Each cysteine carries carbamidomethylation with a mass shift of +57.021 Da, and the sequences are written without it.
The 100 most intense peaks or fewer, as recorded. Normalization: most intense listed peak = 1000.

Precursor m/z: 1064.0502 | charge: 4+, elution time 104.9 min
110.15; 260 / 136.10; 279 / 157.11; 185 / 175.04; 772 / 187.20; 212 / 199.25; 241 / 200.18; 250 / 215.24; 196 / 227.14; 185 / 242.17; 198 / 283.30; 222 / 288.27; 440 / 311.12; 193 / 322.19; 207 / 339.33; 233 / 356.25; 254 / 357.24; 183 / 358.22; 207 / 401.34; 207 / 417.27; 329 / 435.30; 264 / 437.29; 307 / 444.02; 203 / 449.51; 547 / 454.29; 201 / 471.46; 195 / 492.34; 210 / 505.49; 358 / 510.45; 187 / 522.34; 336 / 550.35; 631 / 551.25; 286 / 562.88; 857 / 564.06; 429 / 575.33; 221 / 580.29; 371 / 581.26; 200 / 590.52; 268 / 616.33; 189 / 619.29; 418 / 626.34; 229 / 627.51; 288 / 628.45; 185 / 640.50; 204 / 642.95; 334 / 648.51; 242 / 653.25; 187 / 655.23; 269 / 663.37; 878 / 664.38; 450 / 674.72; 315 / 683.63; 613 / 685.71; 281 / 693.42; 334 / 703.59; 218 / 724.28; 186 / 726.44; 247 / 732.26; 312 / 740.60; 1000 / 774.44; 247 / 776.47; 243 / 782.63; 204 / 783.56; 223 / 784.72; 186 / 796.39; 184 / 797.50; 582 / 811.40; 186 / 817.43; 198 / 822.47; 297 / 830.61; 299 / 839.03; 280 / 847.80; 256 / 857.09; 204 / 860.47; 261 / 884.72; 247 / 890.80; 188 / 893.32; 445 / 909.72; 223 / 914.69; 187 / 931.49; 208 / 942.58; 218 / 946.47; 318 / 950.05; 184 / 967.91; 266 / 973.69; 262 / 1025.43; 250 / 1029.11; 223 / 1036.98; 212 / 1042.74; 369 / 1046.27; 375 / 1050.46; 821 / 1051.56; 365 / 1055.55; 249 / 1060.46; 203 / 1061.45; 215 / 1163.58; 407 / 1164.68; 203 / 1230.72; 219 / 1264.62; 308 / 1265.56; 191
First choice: IADHLLPHLNLQNITSM(+15.99)AEQHQGVIQATINNELYEIR (85%) / IADHLLPHLNLQNITTM(+15.99)ADQHQGVIQATINNELYEIR (10%)
Precursor mass error: +0.4 ppm
Explained intensity: 40%
Bonds covered: 18 of 36
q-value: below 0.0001
Ions assigned under the best match:
- immonium H, 110.15
- immonium Y, 136.10
- a2 or y1-H2O, 157.11
- y1, 175.04
- y2, 288.27
- y3, 417.27
- b4, 437.29
- b8++, 449.51
- b5, 550.35
- b5 iso1, 551.25
- b10++, 562.88
- y4, 580.29
- b11++, 619.29
- b6, 663.37
- b6 iso1, 664.38
- b12++, 683.63
- y5, 693.42
- b13++, 740.60
- y6, 822.47
- b24+++, 893.32
- y8, 1050.46
- y8 iso1, 1051.56
- y9, 1163.58
- y9 iso1, 1164.68
- y10, 1264.62
- y10 iso1, 1265.56

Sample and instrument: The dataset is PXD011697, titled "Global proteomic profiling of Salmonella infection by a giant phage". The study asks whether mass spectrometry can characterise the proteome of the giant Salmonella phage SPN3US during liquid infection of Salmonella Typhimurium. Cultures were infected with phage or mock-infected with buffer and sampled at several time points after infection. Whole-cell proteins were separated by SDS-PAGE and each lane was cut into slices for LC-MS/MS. Sample details: organism: Salmonella enterica serovar Typhimurium; material: cells; medium: M9CA medium with glucose. The peptides result from digestion with trypsin. The instrument was Orbitrap Fusion Lumos. MS2 resolution: low (0.5 m/z tolerance).